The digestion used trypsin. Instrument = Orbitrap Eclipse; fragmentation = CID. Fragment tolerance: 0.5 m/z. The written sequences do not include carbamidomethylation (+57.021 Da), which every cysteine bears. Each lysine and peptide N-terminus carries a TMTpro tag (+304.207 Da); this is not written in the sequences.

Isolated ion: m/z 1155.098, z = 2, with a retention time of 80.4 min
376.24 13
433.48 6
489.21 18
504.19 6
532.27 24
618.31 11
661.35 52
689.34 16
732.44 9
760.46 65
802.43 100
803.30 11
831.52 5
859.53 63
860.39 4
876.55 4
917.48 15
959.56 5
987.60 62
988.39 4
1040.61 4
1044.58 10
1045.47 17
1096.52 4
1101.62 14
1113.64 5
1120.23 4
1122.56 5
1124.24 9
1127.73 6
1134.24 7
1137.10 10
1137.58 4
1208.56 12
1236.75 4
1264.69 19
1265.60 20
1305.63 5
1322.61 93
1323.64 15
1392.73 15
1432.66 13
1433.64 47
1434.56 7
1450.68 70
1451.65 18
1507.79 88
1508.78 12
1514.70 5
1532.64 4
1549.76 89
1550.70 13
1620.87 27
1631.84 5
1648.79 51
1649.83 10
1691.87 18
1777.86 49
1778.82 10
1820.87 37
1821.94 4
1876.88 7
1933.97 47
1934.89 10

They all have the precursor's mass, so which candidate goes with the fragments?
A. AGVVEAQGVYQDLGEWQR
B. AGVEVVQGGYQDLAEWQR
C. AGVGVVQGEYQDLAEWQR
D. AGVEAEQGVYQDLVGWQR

Option B.

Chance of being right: 99%
Ions assigned: 489.21 y3 | 618.31 y4 | 689.34 y5 | 802.43 y6 | 917.48 y7 | 1045.47 y8 | 1208.56 y9 | 1265.60 y10 | 1322.61 y11 | 1450.68 y12 | 1549.76 y13 | 1648.79 y14 | 1777.86 y15 | 1876.88 y16 | 1933.97 y17 | 376.24 b1 | 532.27 b3 | 661.35 b4 | 760.46 b5 | 859.53 b6 | 987.60 b7 | 1044.58 b8 | 1101.62 b9 | 1264.69 b10 | 1392.73 b11 | 1507.79 b12 | 1620.87 b13 | 1691.87 b14 | 1820.87 b15 | 1305.63 y11-NH3 | 1432.66 y12-H2O | 1433.64 y12-NH3 | 1532.64 y13-NH3 | 1631.84 y14-NH3 | 732.44 a5 | 831.52 a6 | 959.56 a7 | 1236.75 a10 | 803.30 y6 isotope | 860.39 b6 isotope | 1323.64 y11 isotope | 1434.56 y12-NH3 isotope | 1451.65 y12 isotope | 1508.78 b12 isotope | 1550.70 y13 isotope | 1649.83 y14 isotope | 1778.82 y15 isotope | 1821.94 b15 isotope | 1934.89 y17 isotope